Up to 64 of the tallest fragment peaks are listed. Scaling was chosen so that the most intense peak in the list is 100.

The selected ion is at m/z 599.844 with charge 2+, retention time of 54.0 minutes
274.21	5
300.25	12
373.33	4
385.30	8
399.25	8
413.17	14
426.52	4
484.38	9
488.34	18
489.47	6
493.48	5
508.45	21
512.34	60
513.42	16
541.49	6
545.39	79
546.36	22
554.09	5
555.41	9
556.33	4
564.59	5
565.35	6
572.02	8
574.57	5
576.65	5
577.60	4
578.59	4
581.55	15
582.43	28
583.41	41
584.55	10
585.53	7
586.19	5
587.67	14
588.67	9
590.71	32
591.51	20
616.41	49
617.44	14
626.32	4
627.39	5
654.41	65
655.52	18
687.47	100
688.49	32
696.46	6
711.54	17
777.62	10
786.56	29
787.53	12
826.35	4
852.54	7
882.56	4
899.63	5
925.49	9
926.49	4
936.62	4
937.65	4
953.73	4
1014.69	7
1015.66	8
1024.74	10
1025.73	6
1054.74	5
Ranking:
- ALDLVAAGDVVR (confident)
Elemental formula: C52H91N15O17; Calculated monoisotopic mass: 1197.6717 Da; Share of listed intensity explained: 76%; Backbone bonds with an ion: 11 of 11; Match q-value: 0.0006; Precursor neutral mass: 1197.673 Da; Stretches of unproven order: none
Annotated peaks: y7 = 687.47, y5 = 545.39, b7 = 654.41, b5 = 512.34, y6 = 616.41, b6 = 583.41, precursor-H2O^2 = 590.71, y7 13C = 688.49, y8 = 786.56, y5 13C = 546.36, b7 13C = 655.52, y4 = 488.34, b8 = 711.54, b5 13C = 513.42, b4 = 413.17, y6 13C = 617.44, y8 13C = 787.53, b3 = 300.25, b6 13C = 584.55, b11 = 1024.74, b10 = 925.49, a6 or y11-H2O^2 = 555.41, a5 = 484.38, a4 = 385.30, y10 = 1014.69, y4 13C = 489.47, b11 13C = 1025.73, b6-H2O = 565.35, y2 = 274.21, y9 = 899.63, y11^2 = 564.59, y3 = 373.33, b9 = 826.35, b10 13C = 926.49, y9-NH3 = 882.56

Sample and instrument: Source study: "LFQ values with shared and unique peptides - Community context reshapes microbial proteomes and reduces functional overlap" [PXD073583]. Sample conditions: medium: YCFA medium. The sample was digested using trypsin. Fragmentation: CID. Expect fragment mass errors of up to 0.5 m/z.